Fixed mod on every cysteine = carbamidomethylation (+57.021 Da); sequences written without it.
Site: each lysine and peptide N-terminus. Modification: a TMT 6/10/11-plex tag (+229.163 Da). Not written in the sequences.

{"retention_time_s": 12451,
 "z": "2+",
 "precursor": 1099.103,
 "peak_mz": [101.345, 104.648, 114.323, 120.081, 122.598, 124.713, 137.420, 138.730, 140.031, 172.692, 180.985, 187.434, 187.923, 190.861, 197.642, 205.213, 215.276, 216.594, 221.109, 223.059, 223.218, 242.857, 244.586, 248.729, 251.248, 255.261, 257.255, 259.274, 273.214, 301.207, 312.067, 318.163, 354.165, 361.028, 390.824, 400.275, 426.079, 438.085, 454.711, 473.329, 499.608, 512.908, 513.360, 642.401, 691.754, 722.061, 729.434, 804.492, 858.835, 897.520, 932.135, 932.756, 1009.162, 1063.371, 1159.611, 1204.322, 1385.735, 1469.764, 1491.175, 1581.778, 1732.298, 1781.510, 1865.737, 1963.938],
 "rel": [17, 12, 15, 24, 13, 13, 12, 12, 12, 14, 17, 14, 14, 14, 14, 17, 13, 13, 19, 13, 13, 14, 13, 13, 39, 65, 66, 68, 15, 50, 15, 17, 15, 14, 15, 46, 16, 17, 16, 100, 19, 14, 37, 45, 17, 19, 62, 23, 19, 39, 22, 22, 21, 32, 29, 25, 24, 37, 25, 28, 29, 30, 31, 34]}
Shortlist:
  AVLESPAFDFSSMIPK | near certain, 99%
Modifications: only the fixed ones | Chemical formula: C96[13C]8H163N19[15N]2O28S | Theoretical neutral mass: 2196.1906 Da | Matched intensity: 29% | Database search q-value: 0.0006 | Protein match: Uncharacterized protein (MGAL_10B087800, A0A8B6HRU8) | Order taken from the database: P6-A7, F8-D9, F10-S11, S12-I14, P15-K16
Explained peaks:
  120.081 F immonium
  273.214 a(1)
  301.207 b(1)
  400.275 b(2)
  473.329 y(2)
  513.360 b(3)
  642.401 b(4)
  729.434 b(5)
  804.492 y(5)
  897.520 b(7)
  1159.611 b(9)

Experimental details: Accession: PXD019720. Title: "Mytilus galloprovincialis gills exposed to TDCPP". Taxon: Mytilus galloprovincialis. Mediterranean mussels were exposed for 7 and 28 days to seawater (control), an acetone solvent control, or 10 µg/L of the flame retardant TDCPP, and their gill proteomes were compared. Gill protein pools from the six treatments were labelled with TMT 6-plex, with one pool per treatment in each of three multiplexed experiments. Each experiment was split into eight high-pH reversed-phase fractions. Recorded for this sample: run type: fraction series; material: gills; mixed conditions: control, solvent control (acetone) and TDCPP 10 µg/L at 7 and 28 days; extract: high pH reversed-phase peptide fraction; fraction: fraction 7. Digestion of the proteins employed trypsin. The mass spectrometer was LTQ Orbitrap Elite.